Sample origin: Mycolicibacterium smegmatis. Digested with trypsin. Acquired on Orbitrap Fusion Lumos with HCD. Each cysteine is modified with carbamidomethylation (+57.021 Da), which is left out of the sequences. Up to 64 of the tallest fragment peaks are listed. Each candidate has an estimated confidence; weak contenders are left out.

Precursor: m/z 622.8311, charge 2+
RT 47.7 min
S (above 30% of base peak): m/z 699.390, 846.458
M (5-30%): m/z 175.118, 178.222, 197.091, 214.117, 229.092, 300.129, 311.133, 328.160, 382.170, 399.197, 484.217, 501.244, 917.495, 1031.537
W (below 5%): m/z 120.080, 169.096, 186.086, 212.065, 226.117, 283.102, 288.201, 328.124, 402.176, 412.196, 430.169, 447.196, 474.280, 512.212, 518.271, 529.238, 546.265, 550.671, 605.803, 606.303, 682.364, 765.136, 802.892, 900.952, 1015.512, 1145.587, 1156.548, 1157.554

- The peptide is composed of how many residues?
  A total of 10 residues.

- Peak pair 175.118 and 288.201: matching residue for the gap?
  A residue mass of 113.084, that of leucine or isoleucine (L/I), matches the observed gap of 113.083.

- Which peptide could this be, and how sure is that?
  {"VNNAFPQWLR": 0.99}

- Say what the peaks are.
  120.08  imm. F
175.12  y1
186.09  int NA
197.09  b2-NH3
214.12  b2
226.12  int PQ
229.09  int NN
288.20  y2
300.13  int NNA
311.13  b3-NH3
328.16  b3
382.17  b4-NH3
399.20  b4
412.20  int PQW
447.20  int NNAF
474.28  y3
518.27  a5
529.24  b5-NH3
546.27  b5
682.36  y5-NH3
699.39  y5
846.46  y6
917.50  y7
1031.54  y8
1145.59  y9

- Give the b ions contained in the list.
  b2, b3, b4 and b5.

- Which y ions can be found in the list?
  y1, y2, y3, y5, y6, y7, y8 and y9.

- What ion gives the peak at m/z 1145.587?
  Assignment for m/z 1145.587: y9, i.e. the last 9 residues (NNAFPQWLR), charge 1+.